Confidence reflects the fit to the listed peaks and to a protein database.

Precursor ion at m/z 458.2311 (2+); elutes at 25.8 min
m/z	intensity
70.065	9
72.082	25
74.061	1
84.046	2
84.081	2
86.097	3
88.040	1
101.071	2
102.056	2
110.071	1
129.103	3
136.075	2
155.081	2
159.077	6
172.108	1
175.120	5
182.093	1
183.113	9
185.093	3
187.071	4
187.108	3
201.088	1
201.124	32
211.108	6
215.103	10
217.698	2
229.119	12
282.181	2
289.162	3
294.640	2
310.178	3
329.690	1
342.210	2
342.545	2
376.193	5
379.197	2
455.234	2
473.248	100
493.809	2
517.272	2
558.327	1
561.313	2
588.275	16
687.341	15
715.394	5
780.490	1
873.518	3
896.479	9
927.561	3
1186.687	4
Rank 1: EVVDPSGGR (prob. 0.99)
Mods: none
Chemical formula: C37H62N12O15
Mass error: +2.1 ppm
Matched intensity: 76%
Identified fragments:
70.065	9	P immonium
72.082	25	V immonium
74.061	1	unknown
84.046	2	E-H2O immonium
84.081	2	unknown
86.097	3	unknown
88.040	1	D immonium
101.071	2	unknown
102.056	2	a1
110.071	1	unknown
129.103	3	unknown
136.075	2	unknown
155.081	2	unknown
159.077	6	unknown
172.108	1	unknown
175.120	5	y1
182.093	1	unknown
183.113	9	unknown
185.093	3	internal-PS
187.071	4	unknown
187.108	3	internal-VD-CO
201.088	1	unknown
201.124	32	a2
211.108	6	b2-H2O
215.103	10	internal-VD
217.698	2	unknown
229.119	12	b2
282.181	2	unknown
289.162	3	y3
294.640	2	y6^2
310.178	3	b3-H2O
329.690	1	unknown
342.210	2	unknown
342.545	2	unknown
376.193	5	y4
379.197	2	unknown
455.234	2	y5-H2O
473.248	100	y5
493.809	2	unknown
517.272	2	unknown
558.327	1	unknown
561.313	2	unknown
588.275	16	y6
687.341	15	y7
715.394	5	unknown
780.490	1	unknown
873.518	3	unknown
896.479	9	unknown
927.561	3	unknown
1186.687	4	unknown

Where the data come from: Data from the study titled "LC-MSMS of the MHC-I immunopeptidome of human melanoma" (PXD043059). The sample was prepared from Homo sapiens. Recorded for this sample: extract: MHC class I immunoprecipitated peptides. Protease treatment was omitted before the peptides were measured. Acquired on orbitrap.